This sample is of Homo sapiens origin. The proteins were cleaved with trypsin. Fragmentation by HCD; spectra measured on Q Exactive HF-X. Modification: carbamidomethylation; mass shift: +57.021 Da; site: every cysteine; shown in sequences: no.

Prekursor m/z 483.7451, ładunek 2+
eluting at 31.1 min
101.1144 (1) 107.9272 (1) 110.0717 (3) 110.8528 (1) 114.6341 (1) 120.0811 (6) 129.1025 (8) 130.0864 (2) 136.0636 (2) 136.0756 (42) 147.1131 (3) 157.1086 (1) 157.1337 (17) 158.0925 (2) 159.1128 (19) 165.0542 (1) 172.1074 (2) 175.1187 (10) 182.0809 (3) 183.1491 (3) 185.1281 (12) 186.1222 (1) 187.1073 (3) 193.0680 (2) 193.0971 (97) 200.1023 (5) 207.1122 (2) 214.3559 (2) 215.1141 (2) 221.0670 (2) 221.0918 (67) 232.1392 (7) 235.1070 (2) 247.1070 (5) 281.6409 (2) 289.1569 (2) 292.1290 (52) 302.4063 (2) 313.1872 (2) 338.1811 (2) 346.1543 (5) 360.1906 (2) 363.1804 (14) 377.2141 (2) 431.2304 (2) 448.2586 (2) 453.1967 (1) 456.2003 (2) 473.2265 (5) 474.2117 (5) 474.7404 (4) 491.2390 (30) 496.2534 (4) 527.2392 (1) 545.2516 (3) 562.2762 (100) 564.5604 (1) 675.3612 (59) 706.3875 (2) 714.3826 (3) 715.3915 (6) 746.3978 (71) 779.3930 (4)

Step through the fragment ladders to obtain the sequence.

The precursor appears at m/z 483.7451 with charge 2+; its neutral mass is 965.476 Da.

With water plus a proton (19.018) as the starting point, the y ladder from the C-terminus reads:
y1 175.1187: +156.1009 = R
y2 232.1392: +57.0205 = G
y3 363.1804: +131.0412 = M
y4 491.2390: +128.0586 = Q
y5 562.2762: +71.0372 = A
y6 675.3612: +113.0850 = L/I
y7 746.3978: +71.0366 = A
Beyond the last y ion, up to the whole peptide (MH+): 220.09 = a gap, perhaps G + Y

Beginning at a proton (1.007), read the b ions from the N-terminus:
b2 221.0918: +220.0845 = a gap, perhaps G + Y
b3 292.1290: +71.0372 = A

From these steps alone: <220.0845>ALAQMGR. I and L are not distinguished.

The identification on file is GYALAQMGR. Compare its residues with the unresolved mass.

- GY: calculated 220.085, observed 220.0845
The peptide's calculated mass is 965.475 Da.

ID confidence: firm, 99%
Ion assignments: immonium Y at 136.0756 | y(1)-H2O+ at 157.1086 | internal AL-CO at 157.1337 | y(1)-NH3+ at 158.0925 | internal AQ-CO at 172.1074 | y(1)+ at 175.1187 | internal AL at 185.1281 | a(2)+ at 193.0971 | internal AQ at 200.1023 | internal YA-CO at 207.1122 | y(2)-NH3+ at 215.1141 | b(2)+ at 221.0918 | y(2)+ at 232.1392 | internal YA at 235.1070 | y(5)++ at 281.6409 | b(3)+ at 292.1290 | internal LAQ at 313.1872 | y(6)++ at 338.1811 | y(3)-NH3+ at 346.1543 | y(3)+ at 363.1804 | y(4)-H2O+ at 473.2265 | y(4)-NH3+ at 474.2117 | prec-H2O++ at 474.7404 | y(4)+ at 491.2390 | y(5)-NH3+ at 545.2516 | y(5)+ at 562.2762 | y(6)+ at 675.3612 | y(7)+ at 746.3978